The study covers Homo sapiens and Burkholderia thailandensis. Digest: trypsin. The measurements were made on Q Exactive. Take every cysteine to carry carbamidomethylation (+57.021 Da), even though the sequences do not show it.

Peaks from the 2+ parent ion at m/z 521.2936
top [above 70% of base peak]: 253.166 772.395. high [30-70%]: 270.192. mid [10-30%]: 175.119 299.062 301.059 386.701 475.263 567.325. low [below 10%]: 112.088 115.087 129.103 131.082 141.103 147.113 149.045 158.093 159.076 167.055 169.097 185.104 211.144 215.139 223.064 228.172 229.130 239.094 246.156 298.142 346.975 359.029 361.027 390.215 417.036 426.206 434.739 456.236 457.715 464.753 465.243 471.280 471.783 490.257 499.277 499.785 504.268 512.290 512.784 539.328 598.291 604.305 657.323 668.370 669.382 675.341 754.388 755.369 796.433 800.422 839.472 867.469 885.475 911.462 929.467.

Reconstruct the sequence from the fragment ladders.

From precursor m/z 521.2936 and charge 2+, the neutral mass comes to 1040.573 Da.

Starting from water plus a proton (19.018), the y series reads from the C-terminus:
y1 175.119: +156.101 = R
y2 246.156: +71.037 = A
y4 475.263: +229.107 = a mass that would fit Q + T
y5 604.305: +129.042 = E
y6 675.341: +71.036 = A
y7 772.395: +97.054 = P
Intact peptide (MH+) less the final y ion: 269.18 = a mass that would fit L/I + R

For the b series, read from the N-terminus and start from a proton (1.007):
b2 270.192: +269.185 = a mass that would fit L/I + R
b? 567.325: +297.133 = a gap (residues unknown)
b? 668.370: +101.045 = T
b? 796.433: +128.063 = Q
b? 867.469: +71.036 = A
Final b -> MH+ less water: 156.10 = R

Partial sequence: <269.185>PAETQAR.

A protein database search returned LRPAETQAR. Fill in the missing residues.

269.185 Da is LR, whose residues add up to 269.185.
Calculated mass 1040.573 Da; observed 1040.573 Da.

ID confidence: very strong, 99%
Assigned peaks: Imm-R-NH3 112.088; int PA-CO 141.103; y1-NH3 158.093; int PA 169.097; y1 175.119; y2-NH3 229.130; y2 246.156; b2-NH3 253.166; b2 270.192; int PAE 298.142; y7²⁺ 386.701; y8-NH3²⁺ 456.236; y8²⁺ 464.753; y4 475.263; parent-H2O²⁺ 512.290; parent-NH3²⁺ 512.784; a5 539.328; b5 567.325; y5 604.305; b6 668.370; y6 675.341; y7-H2O 754.388; y7-NH3 755.369; y7 772.395; b7 796.433; a8 839.472; b8 867.469; y8-NH3 911.462